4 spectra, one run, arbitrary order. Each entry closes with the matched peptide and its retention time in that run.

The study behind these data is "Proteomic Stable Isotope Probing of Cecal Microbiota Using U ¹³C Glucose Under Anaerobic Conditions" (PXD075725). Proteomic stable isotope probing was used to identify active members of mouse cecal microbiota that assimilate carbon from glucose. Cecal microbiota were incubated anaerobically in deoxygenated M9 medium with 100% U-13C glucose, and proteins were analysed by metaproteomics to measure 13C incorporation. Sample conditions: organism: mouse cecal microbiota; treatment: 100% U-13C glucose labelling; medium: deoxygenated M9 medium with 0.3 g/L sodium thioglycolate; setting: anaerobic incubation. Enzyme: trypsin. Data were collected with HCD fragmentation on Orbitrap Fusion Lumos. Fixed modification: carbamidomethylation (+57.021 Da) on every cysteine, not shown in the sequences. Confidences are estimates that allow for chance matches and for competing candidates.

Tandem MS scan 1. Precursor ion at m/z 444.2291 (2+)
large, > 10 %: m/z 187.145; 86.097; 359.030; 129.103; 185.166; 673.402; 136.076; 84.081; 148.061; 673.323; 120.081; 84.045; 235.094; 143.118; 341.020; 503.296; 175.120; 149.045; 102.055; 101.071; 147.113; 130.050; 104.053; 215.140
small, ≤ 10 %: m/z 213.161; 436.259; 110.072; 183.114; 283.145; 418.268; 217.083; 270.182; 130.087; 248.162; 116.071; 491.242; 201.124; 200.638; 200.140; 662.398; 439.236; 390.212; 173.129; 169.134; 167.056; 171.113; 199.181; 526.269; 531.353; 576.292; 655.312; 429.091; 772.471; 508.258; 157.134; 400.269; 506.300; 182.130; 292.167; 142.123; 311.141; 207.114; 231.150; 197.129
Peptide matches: {"TIKYFSE": "90%"}
Peaks accounted for: 84.045 is imm(E-H2O), 84.081 is imm(K-NH3), 86.097 is imm(L/I), 102.055 is imm(E), 120.081 is imm(F), 130.050 is y1-H2O, 136.076 is imm(Y), 148.061 is y1, 187.145 is a2, 197.129 is b2-H2O, 215.140 is b2, 217.083 is y2-H2O, 235.094 is y2, 283.145 is internal-YF-CO, 292.167 is internal-KY, 311.141 is internal-YF, 439.236 is internal-KYF, 506.300 is b4, 526.269 is internal-KYFS, 655.312 is y5-H2O, 673.323 is y5
Recorded at 23.3 min

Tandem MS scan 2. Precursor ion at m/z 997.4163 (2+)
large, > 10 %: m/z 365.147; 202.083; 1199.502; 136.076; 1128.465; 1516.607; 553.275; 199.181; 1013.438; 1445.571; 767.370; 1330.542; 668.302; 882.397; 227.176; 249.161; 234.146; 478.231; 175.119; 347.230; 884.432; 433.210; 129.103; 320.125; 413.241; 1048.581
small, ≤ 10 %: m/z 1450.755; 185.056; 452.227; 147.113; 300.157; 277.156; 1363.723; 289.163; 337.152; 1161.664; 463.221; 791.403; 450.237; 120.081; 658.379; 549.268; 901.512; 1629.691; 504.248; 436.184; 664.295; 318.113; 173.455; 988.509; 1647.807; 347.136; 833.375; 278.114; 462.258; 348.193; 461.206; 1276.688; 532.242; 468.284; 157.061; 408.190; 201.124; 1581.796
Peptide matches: {"SNYIAN(+0.98)MADMDVDTYNR": "99%"}
Peaks accounted for: 136.076 is imm(Y), 175.119 is y1, 185.056 is b2-NH3, 202.083 is b2, 249.161 is internal-YI-CO, 277.156 is internal-YI, 278.114 is internal-NY, 289.163 is y2, 300.157 is internal-IAN(+0.98), 318.113 is internal-AN(+0.98)M, 337.152 is a3, 347.136 is b3-H2O, 348.193 is internal-YIA, 365.147 is b3, 450.237 is a4, 452.227 is y3, 461.206 is b4-NH3, 463.221 is internal-YIAN(+0.98), 478.231 is b4, 532.242 is b5-NH3, 549.268 is b5, 553.275 is y4, 664.295 is b6, 668.302 is y5, 767.370 is y6, 882.397 is y7, 1013.438 is y8, 1128.465 is y9, 1199.502 is y10, 1330.542 is y11, 1445.571 is y12, 1516.607 is y13, 1629.691 is y14
Recorded at 61.6 min

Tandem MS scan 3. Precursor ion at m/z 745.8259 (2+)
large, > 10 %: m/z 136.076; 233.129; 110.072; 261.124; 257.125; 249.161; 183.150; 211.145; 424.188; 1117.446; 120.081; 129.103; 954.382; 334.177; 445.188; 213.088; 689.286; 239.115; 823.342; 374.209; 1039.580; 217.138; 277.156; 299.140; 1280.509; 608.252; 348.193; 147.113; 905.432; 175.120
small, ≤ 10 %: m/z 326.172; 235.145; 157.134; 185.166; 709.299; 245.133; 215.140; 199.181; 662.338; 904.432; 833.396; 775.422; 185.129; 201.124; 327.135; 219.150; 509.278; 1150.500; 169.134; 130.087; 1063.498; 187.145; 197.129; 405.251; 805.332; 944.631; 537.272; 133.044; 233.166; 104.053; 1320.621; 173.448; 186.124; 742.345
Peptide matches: {"LPYYMNTYGMHT": "99%"}
Peaks accounted for: 104.053 is imm(M), 110.072 is imm(H), 136.076 is imm(Y), 183.150 is a2, 211.145 is b2, 233.129 is internal-PY-CO, 239.115 is y2-H2O, 257.125 is y2, 261.124 is internal-PY, 299.140 is internal-YY-CO, 327.135 is internal-YY, 374.209 is b3, 424.188 is internal-PYY, 445.188 is y4, 509.278 is a4, 537.272 is b4, 608.252 is y5, 689.286 is y11^2+, 709.299 is y6, 805.332 is y7-H2O, 823.342 is y7, 954.382 is y8, 1117.446 is y9, 1280.509 is y10
Recorded at 49.0 min

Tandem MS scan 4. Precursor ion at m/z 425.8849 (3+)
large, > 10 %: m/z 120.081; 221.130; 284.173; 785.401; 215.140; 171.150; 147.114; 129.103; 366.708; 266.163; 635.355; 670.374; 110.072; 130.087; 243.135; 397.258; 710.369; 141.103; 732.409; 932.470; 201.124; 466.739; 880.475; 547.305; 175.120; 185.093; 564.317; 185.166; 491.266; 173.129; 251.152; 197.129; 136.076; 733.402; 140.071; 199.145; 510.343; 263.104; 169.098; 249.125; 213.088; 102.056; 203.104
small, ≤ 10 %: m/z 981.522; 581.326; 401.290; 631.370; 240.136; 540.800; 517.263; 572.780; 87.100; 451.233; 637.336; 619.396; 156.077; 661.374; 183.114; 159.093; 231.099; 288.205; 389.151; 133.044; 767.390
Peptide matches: {"IETFDCLIHK": "99%"}
Peaks accounted for: 102.056 is imm(E), 110.072 is imm(H), 120.081 is imm(F), 129.103 is y1-H2O, 130.087 is y1-NH3, 133.044 is imm(C(cam)), 147.114 is y1, 203.104 is internal-ET-CO, 213.088 is internal-ET-H2O, 215.140 is a2, 221.130 is internal-TF-CO, 231.099 is internal-ET, 243.135 is b2, 249.125 is internal-TF, 251.152 is internal-IH, 263.104 is internal-FD, 266.163 is y2-H2O, 284.173 is y2, 389.151 is internal-DCL, 397.258 is y3, 466.739 is y7^2+, 510.343 is y4, 517.263 is y8^2+, 572.780 is y9-H2O^2+, 670.374 is y5, 767.390 is y6-H2O, 785.401 is y6, 932.470 is y7
Recorded at 38.0 min